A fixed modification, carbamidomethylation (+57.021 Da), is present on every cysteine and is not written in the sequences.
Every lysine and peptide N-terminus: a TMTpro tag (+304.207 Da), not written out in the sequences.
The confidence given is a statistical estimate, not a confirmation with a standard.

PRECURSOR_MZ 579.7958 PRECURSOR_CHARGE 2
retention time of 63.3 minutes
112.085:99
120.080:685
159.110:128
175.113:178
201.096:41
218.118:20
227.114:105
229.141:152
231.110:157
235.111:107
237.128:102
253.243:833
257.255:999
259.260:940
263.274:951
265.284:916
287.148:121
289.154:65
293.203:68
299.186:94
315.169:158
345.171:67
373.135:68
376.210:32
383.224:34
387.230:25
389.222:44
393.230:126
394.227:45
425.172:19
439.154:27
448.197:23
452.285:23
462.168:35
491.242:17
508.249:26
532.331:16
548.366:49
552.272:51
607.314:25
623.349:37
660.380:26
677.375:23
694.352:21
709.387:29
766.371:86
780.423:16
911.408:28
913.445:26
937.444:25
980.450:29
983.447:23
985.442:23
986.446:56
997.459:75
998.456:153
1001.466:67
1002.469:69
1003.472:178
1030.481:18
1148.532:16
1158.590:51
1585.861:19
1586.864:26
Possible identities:
#1 CSVDFAR (prob. 0.90)
Mods: only the fixed ones | Elemental formula: C43[13C]7H80N12[15N]2O15S | Matched intensity: 13% | Backbone bonds with an ion: 5 of 6 | Observed mass: 1157.577 Da
Explained peaks: {"F immonium": 120.080, "y3": 393.230, "y4": 508.249, "b2": 552.272, "y5": 607.314, "a3": 623.349, "y6": 694.352, "b4": 766.371, "b5": 913.445, "prec": 1158.590}

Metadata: This one is from Cricetulus griseus. Recorded for this sample: run type: fraction series; strain: CHO-K1 GS; material: cells; extract: tryptic peptides, high pH reversed-phase fraction; fraction: fraction 2. The digest was prepared with trypsin. Instrument used: timsTOF Pro.